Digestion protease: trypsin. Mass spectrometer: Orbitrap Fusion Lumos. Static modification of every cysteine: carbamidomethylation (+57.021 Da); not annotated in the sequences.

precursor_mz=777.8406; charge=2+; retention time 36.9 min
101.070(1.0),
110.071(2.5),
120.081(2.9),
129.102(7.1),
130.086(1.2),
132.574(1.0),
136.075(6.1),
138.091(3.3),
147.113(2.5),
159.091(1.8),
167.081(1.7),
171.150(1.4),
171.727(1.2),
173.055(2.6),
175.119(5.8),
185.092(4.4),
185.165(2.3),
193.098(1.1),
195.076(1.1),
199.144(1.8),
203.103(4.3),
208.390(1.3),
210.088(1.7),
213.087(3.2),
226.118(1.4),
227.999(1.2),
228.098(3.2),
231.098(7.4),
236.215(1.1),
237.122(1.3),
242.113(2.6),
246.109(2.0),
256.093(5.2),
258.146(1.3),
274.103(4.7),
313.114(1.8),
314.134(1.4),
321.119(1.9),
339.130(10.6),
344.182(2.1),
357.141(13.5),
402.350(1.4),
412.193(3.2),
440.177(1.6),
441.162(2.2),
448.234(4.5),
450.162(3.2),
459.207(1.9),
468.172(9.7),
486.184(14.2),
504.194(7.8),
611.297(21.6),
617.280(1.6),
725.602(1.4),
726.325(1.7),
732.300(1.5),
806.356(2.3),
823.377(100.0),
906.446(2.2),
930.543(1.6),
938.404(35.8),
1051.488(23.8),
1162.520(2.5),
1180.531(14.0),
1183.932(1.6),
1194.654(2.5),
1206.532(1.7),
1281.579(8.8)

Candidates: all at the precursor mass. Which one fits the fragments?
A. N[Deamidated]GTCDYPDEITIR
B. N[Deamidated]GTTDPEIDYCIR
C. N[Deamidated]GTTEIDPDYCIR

C, namely N[Deamidated]GTTEIDPDYCIR. For the b and y ions, the match counts are 4 for A, 8 for B and 15 for C.

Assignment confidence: 99%
Assigned peaks:
175.119  y1
448.234  y3
611.297  y4
726.325  y5
823.377  y6
412.193  y6^2
938.404  y7
1051.488  y8
1180.531  y9
1281.579  y10
173.055  b2
274.103  b3
504.194  b5
617.280  b6
732.300  b7
806.356  y6-NH3
1162.520  y9-H2O
256.093  b3-H2O
357.141  b4-H2O
486.184  b5-H2O
246.109  a3
185.092  int. DP-CO
203.103  int. TT
213.087  int. DP
231.098  int. TE
344.182  int. TEI
459.207  int. TEID
136.075  imm Y